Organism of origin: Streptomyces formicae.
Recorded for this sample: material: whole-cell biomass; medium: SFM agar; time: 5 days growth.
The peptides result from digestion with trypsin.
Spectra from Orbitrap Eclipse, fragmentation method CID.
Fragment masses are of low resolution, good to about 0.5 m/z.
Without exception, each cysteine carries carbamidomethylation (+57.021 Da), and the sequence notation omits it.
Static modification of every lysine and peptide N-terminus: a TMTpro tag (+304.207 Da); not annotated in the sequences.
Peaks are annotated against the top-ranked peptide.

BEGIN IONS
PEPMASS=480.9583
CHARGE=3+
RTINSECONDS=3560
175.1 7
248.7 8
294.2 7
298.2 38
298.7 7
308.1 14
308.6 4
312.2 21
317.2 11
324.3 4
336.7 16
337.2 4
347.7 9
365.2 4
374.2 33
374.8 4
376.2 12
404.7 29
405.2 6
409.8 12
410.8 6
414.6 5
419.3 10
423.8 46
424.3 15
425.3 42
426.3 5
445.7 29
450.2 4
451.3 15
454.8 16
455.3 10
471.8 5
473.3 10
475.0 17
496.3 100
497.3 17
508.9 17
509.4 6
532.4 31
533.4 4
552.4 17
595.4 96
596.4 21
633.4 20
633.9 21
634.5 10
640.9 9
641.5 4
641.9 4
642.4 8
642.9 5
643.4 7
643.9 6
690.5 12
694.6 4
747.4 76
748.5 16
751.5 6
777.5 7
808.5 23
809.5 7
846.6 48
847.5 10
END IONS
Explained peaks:
175.1	y1 +R
312.2	y2 +H
425.3	y3 +L
496.3	y4 +A
248.7	y4++
595.4	y5 +V
298.2	y5++
694.6	y6 +V
347.7	y6++
751.5	y7 +G
376.2	y7++
808.5	y8 +G
404.7	y8++
455.3	y9++ +T
419.3	b1 +N
532.4	b2 +L
633.4	b3 +T
690.5	b4 +G
747.4	b5 +G
374.2	b5++
846.6	b6 +V
423.8	b6++
473.3	b7++ +V
508.9	b8++ +A
633.9	b10++ +LH
294.2	y2-H2O
365.2	b5-H2O++
475.0	precursor-H2O+++
426.3	y3 13C
497.3	y4 13C
533.4	b2 13C
596.4	y5 13C
748.5	b5 13C
809.5	y8 13C
847.5	b6 13C
Candidate: NLTGGVVALHR, 99%
Formula: C57[13C]7H110N18[15N]2O17 | Error: -0.2 ppm | Intensity explained: 76% | Backbone bonds with an ion: 10 of 10 | Protein: Demethylmenaquinone methyltransferase (menG, A0A291QDY9) | Residues: 216-226 | Taxon: Streptomyces formicae | Precursor neutral mass: 1439.853 Da